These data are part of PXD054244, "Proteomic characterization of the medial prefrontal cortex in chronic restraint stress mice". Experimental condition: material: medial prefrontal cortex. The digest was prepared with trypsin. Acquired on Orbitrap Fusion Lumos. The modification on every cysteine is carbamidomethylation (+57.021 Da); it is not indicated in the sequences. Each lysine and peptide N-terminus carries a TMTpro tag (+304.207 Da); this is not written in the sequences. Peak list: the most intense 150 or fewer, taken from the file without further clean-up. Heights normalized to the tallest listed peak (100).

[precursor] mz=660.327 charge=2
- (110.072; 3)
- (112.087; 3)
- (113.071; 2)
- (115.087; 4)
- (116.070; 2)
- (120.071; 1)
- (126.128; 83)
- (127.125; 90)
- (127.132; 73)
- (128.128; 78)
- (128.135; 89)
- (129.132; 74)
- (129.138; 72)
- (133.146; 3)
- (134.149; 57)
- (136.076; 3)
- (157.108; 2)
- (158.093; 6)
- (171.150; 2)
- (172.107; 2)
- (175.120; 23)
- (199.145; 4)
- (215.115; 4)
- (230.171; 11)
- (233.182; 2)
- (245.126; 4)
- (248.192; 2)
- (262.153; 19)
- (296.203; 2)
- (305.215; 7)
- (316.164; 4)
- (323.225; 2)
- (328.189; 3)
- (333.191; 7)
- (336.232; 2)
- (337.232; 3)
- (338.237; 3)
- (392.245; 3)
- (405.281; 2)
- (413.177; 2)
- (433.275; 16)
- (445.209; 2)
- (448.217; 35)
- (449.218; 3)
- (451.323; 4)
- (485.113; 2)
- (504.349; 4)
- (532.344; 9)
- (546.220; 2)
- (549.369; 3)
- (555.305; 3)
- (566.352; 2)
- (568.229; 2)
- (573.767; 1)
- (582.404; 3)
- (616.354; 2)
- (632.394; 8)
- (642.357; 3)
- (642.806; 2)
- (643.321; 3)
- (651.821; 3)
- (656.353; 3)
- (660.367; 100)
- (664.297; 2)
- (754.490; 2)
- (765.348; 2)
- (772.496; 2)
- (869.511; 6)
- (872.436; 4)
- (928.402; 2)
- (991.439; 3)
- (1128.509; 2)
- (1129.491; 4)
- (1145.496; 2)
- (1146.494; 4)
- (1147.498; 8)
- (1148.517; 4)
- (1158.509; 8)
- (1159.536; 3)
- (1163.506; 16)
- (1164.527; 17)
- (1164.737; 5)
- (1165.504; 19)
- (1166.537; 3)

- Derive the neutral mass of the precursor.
  The m/z less the proton mass (1.00728), all multiplied by 2, is 1318.639 Da.

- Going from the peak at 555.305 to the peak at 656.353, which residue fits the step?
  The step is 101.048; threonine (T) has residue mass 101.048 and matches it.

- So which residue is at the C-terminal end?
  R, that is, arginine.

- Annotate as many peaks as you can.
  y1 +R 175.120, y2 +S 262.153, y4 +GE 448.217, y6 +TD 664.297, y7 +T 765.348, y8 +Y 928.402, b1 +S 392.245, b2 +Y 555.305, b3 +T 656.353, b5 +TD 872.436, y1-H2O 157.108, y1-NH3 158.093, y2-NH3 245.126, y5-NH3 546.220, parent-NH3(2+) 651.821, immonium R-NH3 112.087, immonium Y 136.076, whole tag 305.215, tag reporter 126.128, tag reporter 127.125, tag reporter 127.132, tag reporter 128.128, tag reporter 128.135, tag reporter 129.132, tag reporter 129.138, tag reporter 133.146, tag reporter 134.149, y4 13C 449.218

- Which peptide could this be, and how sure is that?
  SYTTDGESR
Match confidence: 99%

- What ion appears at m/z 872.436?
  m/z 872.436 corresponds to b5, i.e. the first 5 residues (SYTTD), charge 1+.

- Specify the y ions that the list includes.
  y1, y2, y4, y6, y7 and y8.

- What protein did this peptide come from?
  Sine oculis-binding protein homolog (Sobp, Q0P5V2), residues 63 to 71.

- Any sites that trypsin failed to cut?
  Missed cleavages: none.